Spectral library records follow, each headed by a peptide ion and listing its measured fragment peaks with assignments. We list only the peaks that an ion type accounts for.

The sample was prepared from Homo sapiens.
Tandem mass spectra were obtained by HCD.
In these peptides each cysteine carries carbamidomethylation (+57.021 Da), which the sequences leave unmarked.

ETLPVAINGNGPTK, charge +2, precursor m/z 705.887
[871.466,100] "y9",
[213.088,66] "b2-H2O",
[169.134,63] "internal PV-CO",
[1067.587,53] "y11",
[687.345,51] "y7",
[197.129,32] "internal PV",
[534.300,31] "y11++",
[268.167,30] "internal PVA",
[573.303,29] "y6",
[800.432,29] "y8",
[970.529,22] "y10",
[129.103,20] "y1-H2O",
[326.172,12] "b3-H2O",
[516.283,11] "y5",
[402.240,10] "y4",
[670.318,10] "y7-NH3",
[147.114,8] "y1",
[641.374,7] "y13++",
[556.275,6] "y6-NH3",
[256.130,5] "internal GPT",
[130.087,4] "y1-NH3"
Assignment confidence: 0.99